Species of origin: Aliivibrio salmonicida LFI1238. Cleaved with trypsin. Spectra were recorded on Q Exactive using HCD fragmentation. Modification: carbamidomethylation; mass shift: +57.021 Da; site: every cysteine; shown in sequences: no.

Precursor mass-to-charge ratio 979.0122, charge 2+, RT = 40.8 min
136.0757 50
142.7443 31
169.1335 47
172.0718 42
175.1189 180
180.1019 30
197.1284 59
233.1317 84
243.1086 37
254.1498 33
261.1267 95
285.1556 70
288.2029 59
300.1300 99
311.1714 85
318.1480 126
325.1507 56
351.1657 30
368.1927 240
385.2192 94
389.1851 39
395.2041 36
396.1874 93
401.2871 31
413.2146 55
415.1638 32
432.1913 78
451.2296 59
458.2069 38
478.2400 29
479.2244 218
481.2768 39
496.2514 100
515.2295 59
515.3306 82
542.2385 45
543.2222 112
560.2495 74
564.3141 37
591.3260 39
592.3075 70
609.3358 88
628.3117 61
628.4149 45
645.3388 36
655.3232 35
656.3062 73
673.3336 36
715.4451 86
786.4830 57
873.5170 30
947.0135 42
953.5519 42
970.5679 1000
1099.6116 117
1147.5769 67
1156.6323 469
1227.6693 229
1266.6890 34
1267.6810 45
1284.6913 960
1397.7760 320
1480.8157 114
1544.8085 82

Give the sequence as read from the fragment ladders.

Precursor record: m/z 979.0122 | charge 2+ | neutral mass 1956.010 Da.

Start at 19.018 (water plus a proton) and follow the y series from the C-terminus:
y1 175.1189: +156.1011 = R
y2 288.2029: +113.0840 = L/I
y3 401.2871: +113.0842 = L/I
y4 515.3306: +114.0435 = N
y5 628.4149: +113.0843 = L/I
y6 715.4451: +87.0302 = S
y7 786.4830: +71.0379 = A
y8 873.5170: +87.0340 = S
y9 970.5679: +97.0509 = P
y10 1099.6116: +129.0437 = E
y11 1156.6323: +57.0207 = G
y12 1227.6693: +71.0370 = A
y13 1284.6913: +57.0220 = G
y14 1397.7760: +113.0847 = L/I
y15 1544.8085: +147.0325 = M(+15.99)
Last y ion to whole peptide (MH+): 412.21 = an open gap

b ladder, read from the N-terminal end, beginning with a proton (1.007):
b(n) 243.1086: +242.1013 = possibly N + Q (order not shown)
b(n) 300.1300: +57.0214 = G
b(n) 413.2146: +113.0846 = L/I
b(n) 560.2495: +147.0349 = M(+15.99)
b(n) 673.3336: +113.0841 = L/I

The steps fix <gap 242.1013>GLM(ox)LGAGEPSASLNLLR, where a mass stands for residues that they leave open. L is written for L/I.

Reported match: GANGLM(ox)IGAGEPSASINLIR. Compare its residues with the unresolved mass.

GAN accounts for the 242.1013 gap (calc. 242.102).
Its calculated mass is 1956.010 Da, and the precursor gives 1956.010.

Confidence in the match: 0.99
Explained peaks: 172.0718 is int NG | 175.1189 is y1 | 233.1317 is int LM(ox)-CO | 243.1086 is b3 | 261.1267 is int LM(ox) | 285.1556 is int NGL | 288.2029 is y2 | 300.1300 is b4 | 318.1480 is int GLM(ox) | 385.2192 is a5 | 389.1851 is int M(ox)IGA | 395.2041 is b5-H2O | 396.1874 is b5-NH3 | 401.2871 is y3 | 413.2146 is b5 | 432.1913 is int NGLM(ox) | 496.2514 is b6-CH4SO | 515.3306 is y4 | 542.2385 is b6-H2O | 543.2222 is b6-NH3 | 560.2495 is b6 | 609.3358 is b7-CH4SO | 628.4149 is y5 | 645.3388 is a7 | 655.3232 is b7-H2O | 656.3062 is b7-NH3 | 673.3336 is b7 | 715.4451 is y6 | 786.4830 is y7 | 873.5170 is y8 | 947.0135 is precursor-CH4SO++ | 970.5679 is y9 | 1099.6116 is y10 | 1156.6323 is y11 | 1227.6693 is y12 | 1266.6890 is y13-H2O | 1284.6913 is y13 | 1397.7760 is y14 | 1480.8157 is y15-CH4SO | 1544.8085 is y15